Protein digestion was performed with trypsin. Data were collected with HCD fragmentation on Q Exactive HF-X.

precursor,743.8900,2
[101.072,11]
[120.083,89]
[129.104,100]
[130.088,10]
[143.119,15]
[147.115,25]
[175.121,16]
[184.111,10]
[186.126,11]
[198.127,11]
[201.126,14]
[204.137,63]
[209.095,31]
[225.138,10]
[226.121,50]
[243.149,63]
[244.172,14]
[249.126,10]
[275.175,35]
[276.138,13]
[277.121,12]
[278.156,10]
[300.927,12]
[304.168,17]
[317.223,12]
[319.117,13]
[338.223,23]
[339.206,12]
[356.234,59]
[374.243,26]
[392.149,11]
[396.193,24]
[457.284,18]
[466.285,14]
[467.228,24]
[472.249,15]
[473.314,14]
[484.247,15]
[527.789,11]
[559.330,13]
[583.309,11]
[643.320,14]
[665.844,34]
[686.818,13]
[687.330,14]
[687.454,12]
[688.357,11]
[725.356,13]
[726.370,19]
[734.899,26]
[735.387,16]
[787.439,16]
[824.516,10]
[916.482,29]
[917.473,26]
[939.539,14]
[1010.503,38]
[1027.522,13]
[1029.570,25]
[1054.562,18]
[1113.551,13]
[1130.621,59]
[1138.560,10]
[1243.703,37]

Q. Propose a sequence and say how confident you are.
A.
1. GVFEDN[Deamidated]HTIVVAGK (firm, 99%)

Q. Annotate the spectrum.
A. 120.083 [imm(F)], 129.104 [a2], 130.088 [y1-NH3], 147.115 [y1], 186.126 [y2-H2O], 204.137 [y2], 275.175 [y3], 304.168 [b3], 356.234 [y4-H2O], 374.243 [y4], 392.149 [int FED], 467.228 [int N[Deamidated]HTI], 473.314 [y5], 527.789 [y10(2+)], 583.309 [y11-H2O(2+)], 665.844 [y12(2+)], 687.454 [y7], 824.516 [y8], 939.539 [y9], 1054.562 [y10]

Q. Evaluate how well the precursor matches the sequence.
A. Against the calculated m/z of 743.8805, the error is +12.8 ppm.

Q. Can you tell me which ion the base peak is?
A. The annotation at m/z 129.104 is a2, which stands for the first 2 residues (GV), charge 1+, minus CO.

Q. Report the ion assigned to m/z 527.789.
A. m/z 527.789 represents y10(2+), namely the last 10 residues (DNHTIVVAGK), charge 2+.